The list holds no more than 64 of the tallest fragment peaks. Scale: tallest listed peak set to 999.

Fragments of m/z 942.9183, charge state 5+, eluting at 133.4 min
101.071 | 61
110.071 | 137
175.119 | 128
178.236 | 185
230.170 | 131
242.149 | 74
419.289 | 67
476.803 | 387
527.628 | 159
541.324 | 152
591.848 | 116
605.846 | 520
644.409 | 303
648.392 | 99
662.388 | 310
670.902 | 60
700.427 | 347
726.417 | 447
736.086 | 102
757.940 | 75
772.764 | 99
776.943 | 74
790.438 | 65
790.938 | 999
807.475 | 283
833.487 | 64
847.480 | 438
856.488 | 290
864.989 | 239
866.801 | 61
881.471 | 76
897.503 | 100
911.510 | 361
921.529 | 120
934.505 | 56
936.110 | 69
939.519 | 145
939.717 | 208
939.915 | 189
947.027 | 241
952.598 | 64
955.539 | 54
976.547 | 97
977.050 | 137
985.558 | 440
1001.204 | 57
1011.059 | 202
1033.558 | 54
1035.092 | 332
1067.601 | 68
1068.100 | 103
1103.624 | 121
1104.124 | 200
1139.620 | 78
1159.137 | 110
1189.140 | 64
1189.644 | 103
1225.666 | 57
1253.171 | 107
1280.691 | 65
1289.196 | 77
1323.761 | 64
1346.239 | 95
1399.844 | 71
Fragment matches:
175.119: y1 +R
644.409: y6
856.488: y8 +PD
1399.844: y11 +VSK[TMT6plex]
700.427: y11^2
757.940: y12^2 +D
807.475: y13^2 +V
864.989: y14^2 +D
921.529: y15^2 +I
985.558: y16^2 +Q
1035.092: y17^2 +V
1103.624: y18^2 +H
736.086: y18^3
1289.196: y21^2 +QDQ
897.503: y22^3 +I
419.289: b3^2 +[TMT6plex]-K[TMT6plex]LH
952.598: b4 +D
476.803: b4^2
541.324: b5^2 +E
605.846: b6^2 +E
1323.761: b7 +I
662.388: b7^2
726.417: b8^2 +Q
790.938: b9^2 +E
527.628: b9^3
847.480: b10^2 +L
911.510: b11^2 +Q
947.027: b12^2 +A
1011.059: b13^2 +Q
1067.601: b14^2 +I
1189.140: b16^2 +QD
1253.171: b17^2 +Q
881.471: b18^3 +H
976.547: y16-H2O^2
977.050: y16-NH3^2
1159.137: y19-NH3^2
1280.691: y21-NH3^2
939.519: precursor-NH3^5
242.149: int IQ
101.071: imm Q
110.071: imm H
230.170: tag ion
939.717: precursor-NH3^5 13C
939.915: precursor-NH3^5 13C2
1068.100: b14^2 13C
1104.124: y18^2 13C
1189.644: b16^2 13C
Plausible peptides: {"[TMT6plex]-K[TMT6plex]LHDEEIQELQAQIQDQHVQIDVDVSK[TMT6plex]PDLTAALR": "99%"}
Mods: a TMT 6/10/11-plex tag on the N-terminus, a TMT 6/10/11-plex tag on K1 and a TMT 6/10/11-plex tag on K27 | Monoisotopic mass: 4709.5597 Da | Precursor error: -1.0 ppm | Matched intensity: 88% | Bonds covered: 24 of 34 | Protein: Vimentin (VIM, A0ABI7YXG4) | Residues: 236-270 | Taxon: Felis catus | Measured neutral mass: 4709.555 Da

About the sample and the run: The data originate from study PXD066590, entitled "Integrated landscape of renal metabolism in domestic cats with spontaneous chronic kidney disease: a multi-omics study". The sample was sourced from Felis catus. Sample conditions: material: kidney medulla. Enzyme: trypsin. Acquisition instrument: Orbitrap Fusion Lumos.